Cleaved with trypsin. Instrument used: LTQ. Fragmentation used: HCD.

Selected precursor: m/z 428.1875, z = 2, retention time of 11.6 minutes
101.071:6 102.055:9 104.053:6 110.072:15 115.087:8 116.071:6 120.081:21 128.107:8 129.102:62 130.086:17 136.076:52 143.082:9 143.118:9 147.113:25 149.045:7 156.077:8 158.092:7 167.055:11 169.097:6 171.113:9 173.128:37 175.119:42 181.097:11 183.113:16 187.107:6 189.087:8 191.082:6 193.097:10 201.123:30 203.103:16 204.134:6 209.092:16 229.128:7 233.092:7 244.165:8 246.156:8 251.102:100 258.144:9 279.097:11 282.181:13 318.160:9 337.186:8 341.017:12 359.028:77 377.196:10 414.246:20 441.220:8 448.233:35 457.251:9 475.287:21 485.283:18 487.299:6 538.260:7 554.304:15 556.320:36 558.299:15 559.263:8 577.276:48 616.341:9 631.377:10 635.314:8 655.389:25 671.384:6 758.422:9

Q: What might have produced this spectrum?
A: DYEAMAR
Probability correct: 0.98

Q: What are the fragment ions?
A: 102.055 (immonium E), 104.053 (immonium M), 136.076 (immonium Y), 158.092 (y1-NH3+), 175.119 (y1+), 229.128 (y2-NH3+), 246.156 (y2+), 251.102 (a2+), 279.097 (b2+), 377.196 (y3+), 448.233 (y4+), 559.263 (y5-H2O+), 577.276 (y5+)